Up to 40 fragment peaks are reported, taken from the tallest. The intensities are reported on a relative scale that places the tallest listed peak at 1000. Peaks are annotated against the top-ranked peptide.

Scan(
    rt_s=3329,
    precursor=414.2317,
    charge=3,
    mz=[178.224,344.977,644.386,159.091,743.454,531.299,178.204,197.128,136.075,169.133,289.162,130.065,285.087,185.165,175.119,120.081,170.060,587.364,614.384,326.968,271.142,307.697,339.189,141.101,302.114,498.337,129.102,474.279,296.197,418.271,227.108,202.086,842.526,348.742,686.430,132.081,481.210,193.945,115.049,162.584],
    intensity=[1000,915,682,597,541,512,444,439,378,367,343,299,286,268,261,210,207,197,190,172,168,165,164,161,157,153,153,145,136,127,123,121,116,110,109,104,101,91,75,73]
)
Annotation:
644.386 → y4+
159.091 → immonium W
743.454 → y5+
531.299 → y3+
289.162 → y2+
175.119 → y1+
302.114 → b2+
296.197 → int PVV
842.526 → y6+
First choice: WDPVVLK[GG]NR (confident, 99%)
Molecular formula: C56H89N17O15; Calculated mass: 1239.6724 Da; Intensity explained: 31%; Bond coverage: 7 of 8; Species: Homo sapiens; Precursor neutral mass: 1239.673 Da; Order not shown by the fragments: W1-D2

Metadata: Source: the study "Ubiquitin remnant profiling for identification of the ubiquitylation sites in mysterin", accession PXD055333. Organism: Homo sapiens. Recorded for this sample: strain: HEK293T; material: cells; genotype: mysterin wild type overexpression; extract: K-ε-GG ubiquitin remnant peptide enrichment. Proteins were subjected to digestion with trypsin. Measured on Orbitrap Fusion Lumos (HCD).